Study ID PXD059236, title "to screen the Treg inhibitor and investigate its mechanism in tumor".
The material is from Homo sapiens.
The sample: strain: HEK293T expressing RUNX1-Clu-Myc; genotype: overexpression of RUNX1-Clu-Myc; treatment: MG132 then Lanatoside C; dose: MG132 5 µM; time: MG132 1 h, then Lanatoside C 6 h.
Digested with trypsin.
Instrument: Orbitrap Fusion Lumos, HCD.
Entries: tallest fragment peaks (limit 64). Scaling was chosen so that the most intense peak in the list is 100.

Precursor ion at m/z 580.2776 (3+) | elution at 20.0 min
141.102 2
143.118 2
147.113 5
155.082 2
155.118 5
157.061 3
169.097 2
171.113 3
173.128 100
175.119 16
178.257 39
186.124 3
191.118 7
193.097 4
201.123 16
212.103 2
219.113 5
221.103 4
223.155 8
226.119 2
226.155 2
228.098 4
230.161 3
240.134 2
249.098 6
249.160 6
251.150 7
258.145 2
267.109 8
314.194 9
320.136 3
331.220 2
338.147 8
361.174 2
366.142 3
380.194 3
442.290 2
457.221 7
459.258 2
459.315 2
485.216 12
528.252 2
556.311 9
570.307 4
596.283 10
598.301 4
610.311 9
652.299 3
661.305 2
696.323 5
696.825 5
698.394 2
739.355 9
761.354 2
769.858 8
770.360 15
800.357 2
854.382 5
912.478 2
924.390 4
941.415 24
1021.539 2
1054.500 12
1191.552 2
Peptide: TVFAEHISDEC[Trioxidation]KRR (confidence 90%)
Modified residues: trioxidation on C11
Formula: C71H115N23O26S
Monoisotopic mass: 1737.8104 Da
Mass error: +0.3 ppm
Share of listed intensity explained: 70%
Backbone bonds with an ion: 11 of 13
From protein: Large ribosomal subunit protein uL3 (RPL3, P39023)
Position in protein: 104-117
Taxon: Homo sapiens
Stretches of unproven order: T1-V2, A4-E5
Matched peaks:
173.128	a2
175.119	y1
191.118	internal FA-CO
201.123	b2
219.113	internal FA
223.155	internal HI-CO
230.161	y3^2+
249.098	internal EH-H2O
251.150	internal HI
267.109	internal EH
314.194	y2-NH3
320.136	internal AEH-H2O
331.220	y2
338.147	internal AEH
361.174	y5-H2O^2+
380.194	internal EHI
442.290	y3-NH3
459.315	y3
485.216	internal FAEH
596.283	y9^2+
610.311	y4
696.323	y11^2+
696.825	y11^2+ isotope
739.355	y5
769.858	y12^2+
770.360	y12^2+ isotope
854.382	y6
924.390	y7-NH3
941.415	y7
1054.500	y8
1191.552	y9